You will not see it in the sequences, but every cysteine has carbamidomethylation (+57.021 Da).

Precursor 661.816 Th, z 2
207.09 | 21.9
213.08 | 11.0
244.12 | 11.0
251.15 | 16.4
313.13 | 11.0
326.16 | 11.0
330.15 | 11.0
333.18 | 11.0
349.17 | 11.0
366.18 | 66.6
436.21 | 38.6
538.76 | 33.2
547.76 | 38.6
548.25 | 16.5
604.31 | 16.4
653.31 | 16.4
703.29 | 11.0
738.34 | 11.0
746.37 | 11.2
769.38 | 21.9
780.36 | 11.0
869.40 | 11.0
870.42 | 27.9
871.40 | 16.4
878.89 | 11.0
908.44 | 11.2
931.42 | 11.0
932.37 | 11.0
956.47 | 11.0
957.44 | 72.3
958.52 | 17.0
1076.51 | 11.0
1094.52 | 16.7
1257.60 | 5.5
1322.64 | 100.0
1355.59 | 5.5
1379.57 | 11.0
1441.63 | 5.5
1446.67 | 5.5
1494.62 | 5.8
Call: DIHSTGYLSSDK - confident, 99%
Modified residues: none
Chemical formula: C56H87N15O22
Share of listed intensity explained: 48%
Bonds covered: 7 of 11
Neutral mass: 1321.617 Da
Order taken from the database: G6-L8, S10-K12
Peak assignments:
207.09 | 21.9 = unassigned
213.08 | 11.0 = unassigned
244.12 | 11.0 = unassigned
251.15 | 16.4 = unassigned
313.13 | 11.0 = unassigned
326.16 | 11.0 = unassigned
330.15 | 11.0 = unassigned
333.18 | 11.0 = unassigned
349.17 | 11.0 = y3
366.18 | 66.6 = b3
436.21 | 38.6 = y4
538.76 | 33.2 = y10-H2O 2+
547.76 | 38.6 = y10 2+
548.25 | 16.5 = unassigned
604.31 | 16.4 = y11 2+
653.31 | 16.4 = p-NH3 2+
703.29 | 11.0 = unassigned
738.34 | 11.0 = unassigned
746.37 | 11.2 = unassigned
769.38 | 21.9 = y7
780.36 | 11.0 = unassigned
869.40 | 11.0 = unassigned
870.42 | 27.9 = y8
871.40 | 16.4 = unassigned
878.89 | 11.0 = unassigned
908.44 | 11.2 = unassigned
931.42 | 11.0 = unassigned
932.37 | 11.0 = unassigned
956.47 | 11.0 = unassigned
957.44 | 72.3 = y9
958.52 | 17.0 = unassigned
1076.51 | 11.0 = y10-H2O
1094.52 | 16.7 = y10
1257.60 | 5.5 = unassigned
1322.64 | 100.0 = unassigned
1355.59 | 5.5 = unassigned
1379.57 | 11.0 = unassigned
1441.63 | 5.5 = unassigned
1446.67 | 5.5 = unassigned
1494.62 | 5.8 = unassigned

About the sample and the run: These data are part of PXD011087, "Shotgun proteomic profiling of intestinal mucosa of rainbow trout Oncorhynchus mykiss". Source species: Oncorhynchus mykiss. Rainbow trout were bath-exposed to Yersinia ruckeri biotype 1 (CSF007-82) or biotype 2 (A7959-11), or mock-exposed to sterile broth, and the posterior intestinal mucosa was sampled to profile proteome changes. Pools of three fish form three biological replicates per group; these runs are the information-dependent acquisition runs at 3 days post exposure. Sample conditions: material: posterior intestinal mucosa; treatment: mock exposure (sterile tryptic soya broth); time: 3 days post exposure; extract: FASP tryptic digest. Enzymatic digestion was performed using trypsin. Acquisition instrument: TripleTOF 5600.